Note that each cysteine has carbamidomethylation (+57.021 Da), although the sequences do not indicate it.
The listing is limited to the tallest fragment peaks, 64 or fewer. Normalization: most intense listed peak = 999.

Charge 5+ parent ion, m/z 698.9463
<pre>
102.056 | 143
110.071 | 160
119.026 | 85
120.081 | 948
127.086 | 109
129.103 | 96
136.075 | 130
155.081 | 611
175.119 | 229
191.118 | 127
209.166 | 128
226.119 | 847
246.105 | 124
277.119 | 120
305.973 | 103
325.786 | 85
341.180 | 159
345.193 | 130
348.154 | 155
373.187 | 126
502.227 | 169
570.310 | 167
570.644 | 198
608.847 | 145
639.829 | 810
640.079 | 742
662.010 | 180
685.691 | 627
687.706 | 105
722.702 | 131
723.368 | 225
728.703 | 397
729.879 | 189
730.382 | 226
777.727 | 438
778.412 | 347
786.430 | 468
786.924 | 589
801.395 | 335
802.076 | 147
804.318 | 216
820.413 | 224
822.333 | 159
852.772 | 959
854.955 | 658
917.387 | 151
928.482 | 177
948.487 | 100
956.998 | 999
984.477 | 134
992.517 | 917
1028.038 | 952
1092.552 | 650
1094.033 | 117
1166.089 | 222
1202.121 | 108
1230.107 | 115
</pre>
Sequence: SGTICSSELPGAFEAAGFHLNEHLYNMIIRR
Confidence in the match: 0.90
Mods: only the fixed ones
Theoretical neutral mass: 3489.6922 Da
Explained intensity: 74%
Backbone bonds with an ion: 14 of 30
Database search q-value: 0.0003
Protein: Calpain small subunit 1 (CAPNS1, P04632)
Protein positions: 186-216
Stretches of unproven order: S1-T3, I4-E8, G11-A12, N21-R30
Fragment ions: Imm-E at 102.056, Imm-H at 110.071, Imm-F at 120.081, int. PG-CO at 127.086, Imm-Y at 136.075, int. PG at 155.081, y1 at 175.119, int. PGA at 226.119, b3 at 246.105, int. FE at 277.119, b4-H2O at 341.180, int. AFE at 348.154, int. PGAF at 373.187, int. PGAFE at 502.227, y13 3+ at 570.310, y13 3+ isotope at 570.644, y16 3+ at 662.010, y17 3+ at 685.691, y18 3+ at 728.703, y11 2+ at 729.879, y11 2+ isotope at 730.382, y19 3+ at 777.727, y12 2+ at 786.430, b8-H2O at 804.318, y21 3+ at 820.413, b8 at 822.333, y22 3+ at 852.772, y13 2+ at 854.955, b9-H2O at 917.387, y14 2+ at 928.482, y15-NH3 2+ at 948.487, y15 2+ at 956.998, y16 2+ at 992.517, y17 2+ at 1028.038, y18 2+ at 1092.552, y19 2+ at 1166.089, y21 2+ at 1230.107

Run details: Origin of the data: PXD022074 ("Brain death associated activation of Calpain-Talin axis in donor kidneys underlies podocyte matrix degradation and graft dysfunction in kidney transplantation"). Sampled organism(s): Homo sapiens. Sample conditions: run type: fraction series; material: kidney cortex biopsy, pooled; fraction: gel slice 18. The protease here was trypsin. The measurements were made on Q Exactive HF.